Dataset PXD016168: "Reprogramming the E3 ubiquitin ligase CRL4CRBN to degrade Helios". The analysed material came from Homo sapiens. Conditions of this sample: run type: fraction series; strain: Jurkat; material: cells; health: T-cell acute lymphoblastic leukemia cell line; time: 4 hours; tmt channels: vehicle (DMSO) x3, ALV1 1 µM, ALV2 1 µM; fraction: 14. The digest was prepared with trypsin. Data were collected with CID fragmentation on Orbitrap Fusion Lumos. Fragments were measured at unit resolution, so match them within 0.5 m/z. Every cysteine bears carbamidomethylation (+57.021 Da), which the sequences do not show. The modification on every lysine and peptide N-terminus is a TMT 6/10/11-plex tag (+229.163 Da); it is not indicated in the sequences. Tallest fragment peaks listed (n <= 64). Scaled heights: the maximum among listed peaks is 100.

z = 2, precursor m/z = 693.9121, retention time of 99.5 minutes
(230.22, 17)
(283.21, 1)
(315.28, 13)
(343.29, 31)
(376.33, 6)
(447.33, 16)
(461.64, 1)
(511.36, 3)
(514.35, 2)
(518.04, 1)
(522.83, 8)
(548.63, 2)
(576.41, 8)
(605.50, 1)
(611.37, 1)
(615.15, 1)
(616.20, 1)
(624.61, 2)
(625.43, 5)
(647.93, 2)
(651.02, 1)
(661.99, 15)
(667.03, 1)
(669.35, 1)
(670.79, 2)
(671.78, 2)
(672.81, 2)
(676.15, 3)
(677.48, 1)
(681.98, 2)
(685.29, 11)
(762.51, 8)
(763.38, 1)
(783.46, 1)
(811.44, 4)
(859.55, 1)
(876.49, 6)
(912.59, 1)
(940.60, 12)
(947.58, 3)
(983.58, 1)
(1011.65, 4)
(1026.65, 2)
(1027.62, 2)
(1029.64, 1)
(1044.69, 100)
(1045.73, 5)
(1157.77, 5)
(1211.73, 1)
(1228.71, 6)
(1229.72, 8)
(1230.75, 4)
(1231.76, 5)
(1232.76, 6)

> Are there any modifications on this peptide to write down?
No, there is none to report.

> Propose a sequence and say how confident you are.
LPANWEAK (secure, 99%)

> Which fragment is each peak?
376.33: y_1, 447.33: y_2, 576.41: y_3, 762.51: y_4, 876.49: y_5, 947.58: y_6, 1044.69: y_7, 522.83: y_7^2, 343.29: b_1, 511.36: b_3, 625.43: b_4, 811.44: b_5, 940.60: b_6, 1011.65: b_7, 1027.62: y_7-NH3, 315.28: a_1, 685.29: precursor-H2O^2, 763.38: y_4 M+1, 1045.73: y_7 M+1

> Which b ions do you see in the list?
b1, b3, b4, b5, b6 and b7.

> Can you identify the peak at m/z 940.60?
The peak at m/z 940.60 is the ion b_6, which here means the first 6 residues (LPANWE), charge 1+.

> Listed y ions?
y1, y2, y3, y4, y5, y6 and y7.